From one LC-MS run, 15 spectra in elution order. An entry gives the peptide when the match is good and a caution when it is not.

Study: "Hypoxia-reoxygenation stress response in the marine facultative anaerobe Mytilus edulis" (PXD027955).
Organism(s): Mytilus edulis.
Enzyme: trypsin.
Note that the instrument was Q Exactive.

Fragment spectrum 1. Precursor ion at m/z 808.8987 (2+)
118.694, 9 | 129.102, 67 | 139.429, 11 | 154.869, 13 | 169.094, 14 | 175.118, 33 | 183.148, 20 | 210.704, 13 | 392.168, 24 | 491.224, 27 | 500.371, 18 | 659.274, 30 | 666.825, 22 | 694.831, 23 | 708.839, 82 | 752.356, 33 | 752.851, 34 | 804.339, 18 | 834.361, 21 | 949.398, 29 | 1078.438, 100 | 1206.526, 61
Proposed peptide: ISPIKEDNQASSGDR, probability 99%
Fragment ions:
y1	175.118
y13²⁺	708.839
y14²⁺	752.356
y14²⁺ isotope	752.851
y8	834.361
y9	949.398
y10	1078.438
y11	1206.526

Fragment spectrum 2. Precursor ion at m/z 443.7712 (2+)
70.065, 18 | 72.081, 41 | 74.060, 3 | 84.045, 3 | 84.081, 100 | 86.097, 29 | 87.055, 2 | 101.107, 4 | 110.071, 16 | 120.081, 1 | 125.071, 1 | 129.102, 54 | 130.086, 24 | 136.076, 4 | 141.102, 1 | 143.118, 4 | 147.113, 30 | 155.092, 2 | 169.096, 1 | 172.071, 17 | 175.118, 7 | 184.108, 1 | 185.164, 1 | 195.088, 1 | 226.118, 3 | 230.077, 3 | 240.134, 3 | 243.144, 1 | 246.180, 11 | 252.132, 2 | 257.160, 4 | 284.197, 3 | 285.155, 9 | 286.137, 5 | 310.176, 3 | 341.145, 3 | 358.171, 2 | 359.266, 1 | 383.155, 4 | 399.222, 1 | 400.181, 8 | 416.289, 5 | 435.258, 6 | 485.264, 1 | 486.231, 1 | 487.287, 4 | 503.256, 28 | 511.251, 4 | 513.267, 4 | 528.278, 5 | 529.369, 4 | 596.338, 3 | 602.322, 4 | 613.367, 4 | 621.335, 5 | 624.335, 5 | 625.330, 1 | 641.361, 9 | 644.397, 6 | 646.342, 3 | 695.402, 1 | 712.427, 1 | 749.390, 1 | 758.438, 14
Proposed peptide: KNALDVVK, probability 50%
Fragment ions:
V immonium	72.081
K-NH3 immonium	84.081
L/I immonium	86.097
N immonium	87.055
a1	101.107
y1-H2O	129.102
y1-NH3	130.086
y1	147.113
b2-NH3	226.118
b2	243.144
y2	246.180
internal-ALDV	399.222
p-NH3²⁺	435.258
a6	613.367
b6-NH3	624.335
b6	641.361
y6	644.397
y7	758.438

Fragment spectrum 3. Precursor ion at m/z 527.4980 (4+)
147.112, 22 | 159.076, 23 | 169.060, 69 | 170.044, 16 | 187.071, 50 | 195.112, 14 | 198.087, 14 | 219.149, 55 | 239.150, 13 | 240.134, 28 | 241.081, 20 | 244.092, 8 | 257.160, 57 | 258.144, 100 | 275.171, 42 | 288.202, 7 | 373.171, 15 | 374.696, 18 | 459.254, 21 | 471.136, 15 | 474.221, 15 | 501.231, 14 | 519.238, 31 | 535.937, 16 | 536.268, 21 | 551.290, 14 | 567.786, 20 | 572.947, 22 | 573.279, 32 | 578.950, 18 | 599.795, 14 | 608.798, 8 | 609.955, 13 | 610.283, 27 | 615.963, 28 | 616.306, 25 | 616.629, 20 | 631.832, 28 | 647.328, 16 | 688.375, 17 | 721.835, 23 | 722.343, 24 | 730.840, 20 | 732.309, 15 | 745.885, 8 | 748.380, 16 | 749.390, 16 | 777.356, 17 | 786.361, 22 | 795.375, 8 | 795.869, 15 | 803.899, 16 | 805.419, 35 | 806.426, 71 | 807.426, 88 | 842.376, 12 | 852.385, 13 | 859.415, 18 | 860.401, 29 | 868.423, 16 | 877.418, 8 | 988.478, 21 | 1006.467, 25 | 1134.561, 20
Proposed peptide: unidentified

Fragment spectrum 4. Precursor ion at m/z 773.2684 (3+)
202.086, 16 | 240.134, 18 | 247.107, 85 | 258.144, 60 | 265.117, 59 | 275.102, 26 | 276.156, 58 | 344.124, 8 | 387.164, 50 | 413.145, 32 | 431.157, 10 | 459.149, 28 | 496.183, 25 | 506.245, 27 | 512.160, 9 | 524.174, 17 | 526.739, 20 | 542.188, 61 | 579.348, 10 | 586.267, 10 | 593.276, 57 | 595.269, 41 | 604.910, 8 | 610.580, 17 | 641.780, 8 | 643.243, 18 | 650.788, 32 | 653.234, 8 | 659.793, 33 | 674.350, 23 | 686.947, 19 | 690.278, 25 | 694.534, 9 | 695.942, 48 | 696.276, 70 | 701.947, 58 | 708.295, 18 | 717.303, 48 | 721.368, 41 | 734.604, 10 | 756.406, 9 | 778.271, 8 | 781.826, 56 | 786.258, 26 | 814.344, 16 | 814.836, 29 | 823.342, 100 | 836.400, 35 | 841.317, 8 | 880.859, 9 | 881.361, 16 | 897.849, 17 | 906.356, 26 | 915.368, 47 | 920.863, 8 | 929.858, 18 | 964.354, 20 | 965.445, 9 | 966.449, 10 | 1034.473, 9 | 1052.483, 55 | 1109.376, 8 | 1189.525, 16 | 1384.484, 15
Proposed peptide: not identified

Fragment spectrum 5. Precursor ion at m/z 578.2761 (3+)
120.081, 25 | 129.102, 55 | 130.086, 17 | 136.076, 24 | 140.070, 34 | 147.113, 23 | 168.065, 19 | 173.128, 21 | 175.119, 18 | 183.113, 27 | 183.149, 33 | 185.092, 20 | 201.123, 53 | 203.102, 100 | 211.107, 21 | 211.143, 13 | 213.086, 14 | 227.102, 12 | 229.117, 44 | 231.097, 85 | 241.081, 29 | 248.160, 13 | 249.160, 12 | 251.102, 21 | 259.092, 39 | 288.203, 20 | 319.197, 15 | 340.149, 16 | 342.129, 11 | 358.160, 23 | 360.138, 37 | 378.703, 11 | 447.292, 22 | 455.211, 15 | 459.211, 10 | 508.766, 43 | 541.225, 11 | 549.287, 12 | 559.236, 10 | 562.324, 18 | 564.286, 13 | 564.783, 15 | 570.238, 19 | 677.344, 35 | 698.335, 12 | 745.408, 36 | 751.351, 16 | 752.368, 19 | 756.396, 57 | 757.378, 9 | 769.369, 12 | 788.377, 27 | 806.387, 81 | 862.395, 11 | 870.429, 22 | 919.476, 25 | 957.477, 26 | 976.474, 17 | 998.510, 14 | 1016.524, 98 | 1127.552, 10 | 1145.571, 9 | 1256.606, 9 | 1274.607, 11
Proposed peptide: none found

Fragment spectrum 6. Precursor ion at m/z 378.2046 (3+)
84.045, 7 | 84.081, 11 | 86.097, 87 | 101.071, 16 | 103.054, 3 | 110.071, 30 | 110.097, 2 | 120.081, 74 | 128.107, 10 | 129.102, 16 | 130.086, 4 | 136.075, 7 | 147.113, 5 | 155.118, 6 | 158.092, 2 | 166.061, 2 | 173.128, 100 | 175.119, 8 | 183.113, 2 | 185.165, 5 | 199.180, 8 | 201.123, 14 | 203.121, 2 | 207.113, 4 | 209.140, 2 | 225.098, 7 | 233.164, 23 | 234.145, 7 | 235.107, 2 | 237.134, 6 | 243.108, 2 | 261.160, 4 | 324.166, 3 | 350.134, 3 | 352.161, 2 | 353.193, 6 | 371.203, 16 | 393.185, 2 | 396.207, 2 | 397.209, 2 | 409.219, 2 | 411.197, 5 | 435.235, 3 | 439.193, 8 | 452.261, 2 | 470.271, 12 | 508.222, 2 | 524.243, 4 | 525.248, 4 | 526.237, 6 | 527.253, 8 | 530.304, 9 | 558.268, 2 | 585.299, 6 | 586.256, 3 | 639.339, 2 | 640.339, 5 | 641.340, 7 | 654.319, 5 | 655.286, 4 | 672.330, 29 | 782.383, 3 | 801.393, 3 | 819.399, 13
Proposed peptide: VTIFFYTNK, probability 55%
Fragment ions:
K-NH3 immonium	84.081
L/I immonium	86.097
F immonium	120.081
y1-H2O	129.102
y1-NH3	130.086
Y immonium	136.075
y1	147.113
a2	173.128
b2-H2O	183.113
b2	201.123
y2	261.160
y5-H2O	654.319
y5	672.330
y6-H2O	801.393
y6	819.399

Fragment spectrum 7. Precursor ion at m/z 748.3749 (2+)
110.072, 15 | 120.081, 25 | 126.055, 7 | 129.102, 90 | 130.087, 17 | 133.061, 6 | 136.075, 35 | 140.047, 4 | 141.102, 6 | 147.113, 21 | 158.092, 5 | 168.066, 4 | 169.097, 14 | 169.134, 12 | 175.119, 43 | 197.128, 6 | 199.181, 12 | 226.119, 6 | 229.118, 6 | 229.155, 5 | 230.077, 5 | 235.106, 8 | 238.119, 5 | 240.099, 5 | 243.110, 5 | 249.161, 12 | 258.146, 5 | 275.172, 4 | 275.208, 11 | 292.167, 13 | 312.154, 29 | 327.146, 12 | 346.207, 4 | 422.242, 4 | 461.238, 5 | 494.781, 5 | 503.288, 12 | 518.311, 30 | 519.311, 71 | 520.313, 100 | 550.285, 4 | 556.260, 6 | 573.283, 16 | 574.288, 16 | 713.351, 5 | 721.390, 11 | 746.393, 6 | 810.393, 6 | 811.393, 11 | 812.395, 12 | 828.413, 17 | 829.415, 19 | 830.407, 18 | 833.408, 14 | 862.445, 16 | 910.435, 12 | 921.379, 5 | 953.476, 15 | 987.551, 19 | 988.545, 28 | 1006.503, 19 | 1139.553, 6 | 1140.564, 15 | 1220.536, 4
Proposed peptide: no confident match

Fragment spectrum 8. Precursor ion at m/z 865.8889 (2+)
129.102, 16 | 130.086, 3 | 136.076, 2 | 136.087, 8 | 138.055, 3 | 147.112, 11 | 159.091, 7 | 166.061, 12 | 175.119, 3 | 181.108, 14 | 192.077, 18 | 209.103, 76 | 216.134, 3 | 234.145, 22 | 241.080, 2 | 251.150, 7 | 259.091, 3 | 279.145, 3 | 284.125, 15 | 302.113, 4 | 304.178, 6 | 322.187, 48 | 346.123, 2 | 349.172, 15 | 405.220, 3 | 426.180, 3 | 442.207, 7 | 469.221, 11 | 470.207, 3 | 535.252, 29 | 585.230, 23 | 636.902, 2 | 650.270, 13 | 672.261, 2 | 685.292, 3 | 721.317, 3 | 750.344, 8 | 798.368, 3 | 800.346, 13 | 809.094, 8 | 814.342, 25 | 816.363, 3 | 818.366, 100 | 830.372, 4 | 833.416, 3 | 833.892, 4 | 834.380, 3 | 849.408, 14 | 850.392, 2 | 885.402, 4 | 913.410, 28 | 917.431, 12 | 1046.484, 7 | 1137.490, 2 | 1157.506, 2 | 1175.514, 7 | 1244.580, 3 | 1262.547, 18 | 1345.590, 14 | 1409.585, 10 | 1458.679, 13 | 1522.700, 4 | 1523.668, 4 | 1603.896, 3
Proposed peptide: no reliable match

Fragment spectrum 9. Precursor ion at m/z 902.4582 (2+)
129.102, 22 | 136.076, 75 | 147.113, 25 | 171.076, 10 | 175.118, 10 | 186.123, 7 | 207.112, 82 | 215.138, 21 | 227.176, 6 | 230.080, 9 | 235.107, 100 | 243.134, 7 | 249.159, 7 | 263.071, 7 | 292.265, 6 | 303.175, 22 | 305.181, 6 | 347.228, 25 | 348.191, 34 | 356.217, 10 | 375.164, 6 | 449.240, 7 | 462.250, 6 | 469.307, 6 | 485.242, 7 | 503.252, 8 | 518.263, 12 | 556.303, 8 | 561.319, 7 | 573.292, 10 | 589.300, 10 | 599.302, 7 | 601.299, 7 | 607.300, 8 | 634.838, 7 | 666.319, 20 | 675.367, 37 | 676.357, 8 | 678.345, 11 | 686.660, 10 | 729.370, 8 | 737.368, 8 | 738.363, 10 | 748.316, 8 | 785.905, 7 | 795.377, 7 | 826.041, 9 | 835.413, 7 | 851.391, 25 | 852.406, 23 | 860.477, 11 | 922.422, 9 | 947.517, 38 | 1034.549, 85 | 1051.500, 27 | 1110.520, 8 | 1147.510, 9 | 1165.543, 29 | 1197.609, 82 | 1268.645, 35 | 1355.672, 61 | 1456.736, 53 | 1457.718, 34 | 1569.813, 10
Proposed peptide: unknown

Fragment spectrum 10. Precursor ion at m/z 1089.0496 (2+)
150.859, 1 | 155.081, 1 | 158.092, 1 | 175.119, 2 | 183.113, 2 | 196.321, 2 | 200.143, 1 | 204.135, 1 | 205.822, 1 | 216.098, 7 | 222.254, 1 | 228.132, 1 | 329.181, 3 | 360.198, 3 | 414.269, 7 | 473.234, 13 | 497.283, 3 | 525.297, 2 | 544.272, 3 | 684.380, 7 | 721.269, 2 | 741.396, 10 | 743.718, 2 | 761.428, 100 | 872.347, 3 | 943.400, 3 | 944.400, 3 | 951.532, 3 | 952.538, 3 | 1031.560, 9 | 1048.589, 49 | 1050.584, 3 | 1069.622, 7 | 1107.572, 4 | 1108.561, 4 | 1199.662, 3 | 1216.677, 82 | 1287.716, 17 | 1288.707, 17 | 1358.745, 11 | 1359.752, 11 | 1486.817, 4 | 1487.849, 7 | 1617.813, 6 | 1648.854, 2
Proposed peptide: unassigned

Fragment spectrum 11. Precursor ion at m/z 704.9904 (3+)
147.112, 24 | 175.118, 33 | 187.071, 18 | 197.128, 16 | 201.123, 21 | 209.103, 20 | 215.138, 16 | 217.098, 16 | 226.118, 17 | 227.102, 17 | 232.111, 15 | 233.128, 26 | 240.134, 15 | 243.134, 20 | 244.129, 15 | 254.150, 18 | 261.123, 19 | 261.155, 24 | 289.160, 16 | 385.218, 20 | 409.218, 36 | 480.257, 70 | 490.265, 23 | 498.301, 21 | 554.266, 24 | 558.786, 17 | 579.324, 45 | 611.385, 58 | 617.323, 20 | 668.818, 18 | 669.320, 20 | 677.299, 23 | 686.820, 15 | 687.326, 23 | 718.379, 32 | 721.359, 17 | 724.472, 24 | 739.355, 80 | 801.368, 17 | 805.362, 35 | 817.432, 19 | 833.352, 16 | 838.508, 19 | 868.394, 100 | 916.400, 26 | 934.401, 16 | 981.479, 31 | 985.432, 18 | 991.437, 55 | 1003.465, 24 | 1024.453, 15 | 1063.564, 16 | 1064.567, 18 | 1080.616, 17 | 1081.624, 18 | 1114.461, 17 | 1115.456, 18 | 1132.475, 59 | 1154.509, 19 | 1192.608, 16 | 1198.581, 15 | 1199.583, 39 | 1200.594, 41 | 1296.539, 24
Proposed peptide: no reliable match

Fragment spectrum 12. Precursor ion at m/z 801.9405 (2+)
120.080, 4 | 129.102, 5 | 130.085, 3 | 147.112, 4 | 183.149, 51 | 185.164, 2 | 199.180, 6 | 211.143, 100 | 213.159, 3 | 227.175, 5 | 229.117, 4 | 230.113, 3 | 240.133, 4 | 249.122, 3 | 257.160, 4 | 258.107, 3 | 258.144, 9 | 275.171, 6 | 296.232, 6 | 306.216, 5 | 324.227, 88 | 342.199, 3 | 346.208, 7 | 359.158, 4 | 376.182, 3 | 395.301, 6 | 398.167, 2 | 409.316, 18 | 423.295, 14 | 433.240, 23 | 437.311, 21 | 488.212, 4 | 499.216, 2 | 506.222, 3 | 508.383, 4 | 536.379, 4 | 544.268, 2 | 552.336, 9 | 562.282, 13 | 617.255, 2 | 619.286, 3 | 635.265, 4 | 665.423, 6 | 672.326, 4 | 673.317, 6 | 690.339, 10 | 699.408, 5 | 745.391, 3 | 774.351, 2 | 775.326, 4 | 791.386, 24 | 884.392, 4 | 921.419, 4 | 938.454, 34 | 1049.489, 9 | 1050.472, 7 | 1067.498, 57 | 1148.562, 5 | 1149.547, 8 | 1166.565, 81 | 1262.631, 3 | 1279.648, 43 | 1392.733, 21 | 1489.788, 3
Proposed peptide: no peptide assigned

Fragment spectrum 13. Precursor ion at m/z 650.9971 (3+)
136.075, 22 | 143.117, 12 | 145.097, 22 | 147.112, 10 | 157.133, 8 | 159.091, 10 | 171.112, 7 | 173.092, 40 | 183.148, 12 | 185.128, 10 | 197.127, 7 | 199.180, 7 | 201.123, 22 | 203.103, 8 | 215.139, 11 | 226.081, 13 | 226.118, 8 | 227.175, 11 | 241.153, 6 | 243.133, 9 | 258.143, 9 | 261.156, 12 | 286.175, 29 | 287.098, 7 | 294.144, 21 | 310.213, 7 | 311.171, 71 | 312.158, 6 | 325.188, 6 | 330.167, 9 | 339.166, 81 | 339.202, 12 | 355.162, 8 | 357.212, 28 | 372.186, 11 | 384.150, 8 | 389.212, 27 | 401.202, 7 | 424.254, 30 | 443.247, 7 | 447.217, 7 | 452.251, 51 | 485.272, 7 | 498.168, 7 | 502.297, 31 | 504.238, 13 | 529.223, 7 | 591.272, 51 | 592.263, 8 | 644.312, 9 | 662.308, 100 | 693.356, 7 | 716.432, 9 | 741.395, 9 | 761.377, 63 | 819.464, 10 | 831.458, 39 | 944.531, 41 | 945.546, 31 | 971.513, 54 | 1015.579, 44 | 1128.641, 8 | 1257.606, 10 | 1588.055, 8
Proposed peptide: no reliable match
Seems to contain ions of: TAIAIDTIINQK, charge 2, m/z 650.88; its peaks: y1 147.112, b2 173.092, b3 286.175, b4 357.212, y3 389.212, y4 502.297, y6 716.432, y7 831.458, y9 1015.579

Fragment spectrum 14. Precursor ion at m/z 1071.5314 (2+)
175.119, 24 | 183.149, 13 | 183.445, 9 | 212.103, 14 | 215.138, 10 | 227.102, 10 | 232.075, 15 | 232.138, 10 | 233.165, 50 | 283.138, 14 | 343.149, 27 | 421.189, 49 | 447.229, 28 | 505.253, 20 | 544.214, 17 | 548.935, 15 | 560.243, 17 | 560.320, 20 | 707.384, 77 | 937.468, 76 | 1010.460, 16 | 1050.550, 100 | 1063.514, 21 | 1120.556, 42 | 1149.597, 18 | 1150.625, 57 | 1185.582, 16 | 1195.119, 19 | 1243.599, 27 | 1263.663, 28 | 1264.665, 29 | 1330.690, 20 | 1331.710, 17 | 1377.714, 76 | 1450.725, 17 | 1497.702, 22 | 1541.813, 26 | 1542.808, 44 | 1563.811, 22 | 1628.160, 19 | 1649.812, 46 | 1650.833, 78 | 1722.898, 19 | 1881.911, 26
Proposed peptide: unassigned

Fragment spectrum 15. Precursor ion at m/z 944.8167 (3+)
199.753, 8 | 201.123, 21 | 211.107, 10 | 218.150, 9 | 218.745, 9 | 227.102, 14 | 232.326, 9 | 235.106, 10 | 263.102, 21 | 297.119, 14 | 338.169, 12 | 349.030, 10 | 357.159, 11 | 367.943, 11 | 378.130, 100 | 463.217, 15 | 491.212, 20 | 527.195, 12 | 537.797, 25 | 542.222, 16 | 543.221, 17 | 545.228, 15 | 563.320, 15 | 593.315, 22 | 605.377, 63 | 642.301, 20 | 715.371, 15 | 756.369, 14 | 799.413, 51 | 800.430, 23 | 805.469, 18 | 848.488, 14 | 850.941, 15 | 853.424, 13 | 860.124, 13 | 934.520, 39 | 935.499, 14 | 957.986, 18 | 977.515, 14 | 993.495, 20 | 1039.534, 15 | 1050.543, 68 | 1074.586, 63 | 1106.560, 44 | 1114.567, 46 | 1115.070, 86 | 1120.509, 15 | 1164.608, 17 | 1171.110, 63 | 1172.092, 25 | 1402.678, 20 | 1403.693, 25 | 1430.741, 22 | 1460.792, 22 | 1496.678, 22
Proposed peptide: not identified